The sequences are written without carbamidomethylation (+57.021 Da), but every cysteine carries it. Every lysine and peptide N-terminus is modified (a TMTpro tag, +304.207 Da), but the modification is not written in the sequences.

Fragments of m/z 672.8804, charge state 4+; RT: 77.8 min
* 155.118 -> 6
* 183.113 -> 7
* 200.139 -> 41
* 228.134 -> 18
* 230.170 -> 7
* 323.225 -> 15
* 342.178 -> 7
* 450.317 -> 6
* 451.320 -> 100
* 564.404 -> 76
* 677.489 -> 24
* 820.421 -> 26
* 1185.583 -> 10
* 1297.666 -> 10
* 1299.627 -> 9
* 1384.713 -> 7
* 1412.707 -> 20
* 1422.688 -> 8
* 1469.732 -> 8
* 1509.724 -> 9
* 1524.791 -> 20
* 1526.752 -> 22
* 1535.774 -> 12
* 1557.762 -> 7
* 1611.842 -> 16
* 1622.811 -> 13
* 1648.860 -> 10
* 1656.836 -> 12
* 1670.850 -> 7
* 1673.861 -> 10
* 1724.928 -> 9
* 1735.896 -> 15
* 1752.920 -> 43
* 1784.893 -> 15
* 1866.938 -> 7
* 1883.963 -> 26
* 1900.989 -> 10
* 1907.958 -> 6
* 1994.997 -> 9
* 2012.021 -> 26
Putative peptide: NLNLNDESQHGLLMQLLK (fairly high)
Mods: only the fixed ones
Explained intensity: 67%
Measured neutral mass: 2687.492 Da
Residues whose order the peaks leave open: N1-H10
Identified fragments: int. LN-CO 200.139, int. LN 228.134, int. NLN 342.178, y1 451.320, y2 564.404, y3 677.489, b12^2 820.421, b10 1469.732, b11-NH3 1509.724, b11 1526.752, b12-NH3 1622.811, a13 1724.928, b13-NH3 1735.896, b13 1752.920, b14-NH3 1866.938, b14 1883.963, b15-NH3 1994.997, b15 2012.021

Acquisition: Organism of origin: Rattus norvegicus. Sample details: material: hippocampus; time: young adult (8 weeks old at start); tmt mix: ethanol gavage and water gavage rats; fraction: 11. The digestion used trypsin. The mass spectrometer used for acquisition was Q Exactive HF.